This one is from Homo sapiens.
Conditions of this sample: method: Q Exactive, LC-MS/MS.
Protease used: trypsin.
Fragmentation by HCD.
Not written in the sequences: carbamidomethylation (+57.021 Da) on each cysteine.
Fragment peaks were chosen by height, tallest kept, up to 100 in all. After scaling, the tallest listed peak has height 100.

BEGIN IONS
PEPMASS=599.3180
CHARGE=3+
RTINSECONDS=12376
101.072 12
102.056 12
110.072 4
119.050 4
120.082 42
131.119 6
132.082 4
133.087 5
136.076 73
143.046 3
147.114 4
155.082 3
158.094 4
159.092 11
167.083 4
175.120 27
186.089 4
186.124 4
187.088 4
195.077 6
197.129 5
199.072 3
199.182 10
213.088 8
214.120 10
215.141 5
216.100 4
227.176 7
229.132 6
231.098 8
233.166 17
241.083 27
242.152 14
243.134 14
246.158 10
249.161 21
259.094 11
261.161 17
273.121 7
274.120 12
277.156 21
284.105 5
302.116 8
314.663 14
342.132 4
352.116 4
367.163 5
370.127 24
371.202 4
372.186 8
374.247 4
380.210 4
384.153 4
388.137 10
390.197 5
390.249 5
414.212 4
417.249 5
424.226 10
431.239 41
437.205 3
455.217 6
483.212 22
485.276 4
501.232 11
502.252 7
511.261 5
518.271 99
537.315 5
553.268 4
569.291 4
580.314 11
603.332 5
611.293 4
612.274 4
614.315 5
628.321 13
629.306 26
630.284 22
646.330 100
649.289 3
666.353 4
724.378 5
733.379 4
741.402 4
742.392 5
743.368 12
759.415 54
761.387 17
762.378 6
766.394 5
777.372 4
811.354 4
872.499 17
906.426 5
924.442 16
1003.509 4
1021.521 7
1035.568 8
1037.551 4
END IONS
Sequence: EEELFLYLLQSGQAR 99%
Elemental formula: C81H126N20O26 | Theoretical neutral mass: 1794.9152 Da | Protein match: Peroxisomal bifunctional enzyme (EHHADH, Q08426) | Protein's organism: Homo sapiens | Measured neutral mass: 1794.932 Da | Stretches of unproven order: L4-L6, G12-Q13
Fragment ions: 101.07 (Q immonium) | 102.06 (a1) | 120.08 (F immonium) | 136.08 (Y immonium) | 158.09 (y1-NH3) | 175.12 (y1) | 186.09 (int GQ) | 199.18 (int LL-CO) | 215.14 (int EL-CO) | 216.10 (int QS) | 227.18 (int LL) | 229.13 (y2-NH3) | 231.10 (a2) | 233.17 (int LF-CO) | 241.08 (b2-H2O) | 242.15 (int LQ) | 243.13 (int EL) | 246.16 (y2) | 249.16 (int LY-CO) | 259.09 (b2) | 261.16 (int LF) | 273.12 (int QSG) | 277.16 (int LY) | 314.66 (y6-H2O(2+)) | 370.13 (b3-H2O) | 371.20 (y7-H2O(2+)) | 374.25 (int LFL) | 380.21 (y7(2+)) | 388.14 (b3) | 414.21 (y4-NH3) | 424.23 (int FLY) | 431.24 (y4) | 483.21 (b4-H2O) | 518.27 (y5) | 628.32 (y6-H2O) | 629.31 (y6-NH3) | 630.28 (b5-H2O) | 646.33 (y6) | 741.40 (y7-H2O) | 742.39 (y7-NH3) | 743.37 (b6-H2O) | 759.42 (y7) | 872.50 (y8) | 906.43 (b7-H2O) | 924.44 (b7) | 1035.57 (y9)